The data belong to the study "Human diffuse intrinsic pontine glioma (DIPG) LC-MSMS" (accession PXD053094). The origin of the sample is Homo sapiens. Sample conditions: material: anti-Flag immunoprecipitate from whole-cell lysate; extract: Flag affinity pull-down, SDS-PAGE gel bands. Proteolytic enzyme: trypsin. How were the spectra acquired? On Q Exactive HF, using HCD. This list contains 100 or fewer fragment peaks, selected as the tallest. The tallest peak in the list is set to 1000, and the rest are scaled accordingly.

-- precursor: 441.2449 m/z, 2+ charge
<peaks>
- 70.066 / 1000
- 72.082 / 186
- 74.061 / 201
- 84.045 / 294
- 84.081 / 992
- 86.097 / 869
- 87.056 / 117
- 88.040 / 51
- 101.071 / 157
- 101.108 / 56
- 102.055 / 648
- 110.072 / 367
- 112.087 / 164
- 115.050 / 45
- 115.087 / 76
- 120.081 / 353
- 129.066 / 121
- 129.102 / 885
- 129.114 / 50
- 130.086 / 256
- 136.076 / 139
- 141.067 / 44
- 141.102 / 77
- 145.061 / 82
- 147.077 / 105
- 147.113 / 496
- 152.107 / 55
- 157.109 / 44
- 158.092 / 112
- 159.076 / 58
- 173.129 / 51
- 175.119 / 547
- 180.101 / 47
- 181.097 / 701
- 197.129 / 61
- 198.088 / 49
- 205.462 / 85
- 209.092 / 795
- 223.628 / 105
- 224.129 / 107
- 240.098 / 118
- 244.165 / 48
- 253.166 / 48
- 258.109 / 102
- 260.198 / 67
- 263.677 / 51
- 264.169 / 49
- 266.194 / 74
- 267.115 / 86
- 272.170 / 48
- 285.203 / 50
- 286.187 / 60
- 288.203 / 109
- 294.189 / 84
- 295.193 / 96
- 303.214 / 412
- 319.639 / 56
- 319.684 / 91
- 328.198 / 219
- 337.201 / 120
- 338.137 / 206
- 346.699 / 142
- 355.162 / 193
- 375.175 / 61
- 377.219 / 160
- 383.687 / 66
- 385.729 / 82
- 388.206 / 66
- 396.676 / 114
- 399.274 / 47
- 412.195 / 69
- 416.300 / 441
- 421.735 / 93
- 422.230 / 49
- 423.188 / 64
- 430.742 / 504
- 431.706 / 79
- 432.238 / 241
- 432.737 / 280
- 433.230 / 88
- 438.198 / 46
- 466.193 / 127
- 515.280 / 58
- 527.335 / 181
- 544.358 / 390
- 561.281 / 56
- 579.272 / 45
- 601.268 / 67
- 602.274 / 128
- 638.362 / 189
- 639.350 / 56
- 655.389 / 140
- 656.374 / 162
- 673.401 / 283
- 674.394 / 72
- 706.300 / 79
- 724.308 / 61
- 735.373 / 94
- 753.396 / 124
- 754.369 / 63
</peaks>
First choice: [-18.0106]-EPEQLRK
Estimated probability: 0.90
Elemental formula: C38H64N12O12 | Calculated mass: 880.4767 Da | Cleavages seen: 6 of 6 | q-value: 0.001 | Measured neutral mass: 880.475 Da
Ion assignments:
- 147.113: y1
- 303.214: y2
- 416.300: y3
- 544.358: y4
- 673.401: y5
- 337.201: y5(2+)
- 385.729: y6(2+)
- 209.092: b2
- 338.137: b3
- 466.193: b4
- 579.272: b5
- 735.373: b6
- 129.102: y1-18
- 130.086: y1-17
- 285.203: y2-18
- 286.187: y2-17
- 399.274: y3-17
- 527.335: y4-17
- 264.169: y4-17(2+)
- 655.389: y5-18
- 656.374: y5-17
- 328.198: y5-18(2+)
- 377.219: y6-17(2+)
- 84.045: a1
- 181.097: a2
- 438.198: a4
- 432.238: precursor-18(2+)
- 432.737: precursor-17(2+)
- 240.098: int EQ-18
- 258.109: int EQ
- 355.162: int PEQ
- 70.066: Imm-P
- 84.081: Imm-K-17
- 86.097: Imm-L/I
- 101.071: Imm-Q
- 101.108: Imm-K
- 102.055: Imm-E
- 112.087: Imm-R-17
- 129.114: Imm-R